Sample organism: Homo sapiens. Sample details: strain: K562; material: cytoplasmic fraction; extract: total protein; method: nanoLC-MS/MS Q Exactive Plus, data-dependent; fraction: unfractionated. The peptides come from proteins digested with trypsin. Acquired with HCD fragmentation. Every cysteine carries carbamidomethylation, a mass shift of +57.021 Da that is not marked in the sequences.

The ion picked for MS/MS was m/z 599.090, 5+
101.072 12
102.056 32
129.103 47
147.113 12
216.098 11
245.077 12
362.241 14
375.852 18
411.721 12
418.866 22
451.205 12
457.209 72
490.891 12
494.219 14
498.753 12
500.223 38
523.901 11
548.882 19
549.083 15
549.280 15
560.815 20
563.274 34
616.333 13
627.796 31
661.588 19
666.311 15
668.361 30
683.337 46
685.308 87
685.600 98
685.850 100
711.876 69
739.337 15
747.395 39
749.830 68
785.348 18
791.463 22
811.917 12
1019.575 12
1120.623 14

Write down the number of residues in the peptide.
27 amino acid residues.

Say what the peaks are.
{"147.113": "y1 +K", "362.241": "y3 +SK", "791.463": "y7", "1019.575": "y9 +DL", "1120.623": "y10 +T", "560.815": "y10 2+", "668.361": "y12 2+ +SQ", "711.876": "y13 2+ +S", "747.395": "y14 2+ +A", "811.917": "y15 2+ +E", "411.721": "b7 2+", "498.753": "b9 2+ +SS", "563.274": "b10 2+ +E", "375.852": "b10 3+", "627.796": "b11 2+ +E", "418.866": "b11 3+", "685.308": "b12 2+ +D", "457.209": "b12 3+", "749.830": "b13 2+ +E", "500.223": "b13 3+", "785.348": "b14 2+ +A", "523.901": "b14 3+", "129.103": "y1-H2O", "616.333": "y11-NH3 2+", "216.098": "int. SQ", "245.077": "int. ED", "101.072": "immonium Q", "102.056": "immonium E"}

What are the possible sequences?
RGLRDSHSSEEDEASSQTDLSQTISKK
Confidence: near certain, 99%
Could also be: -

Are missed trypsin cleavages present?
Missed after R1, R4 and K26; count 3.

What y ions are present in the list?
y1, y3, y7, y9, y10, y12, y13, y14 and y15.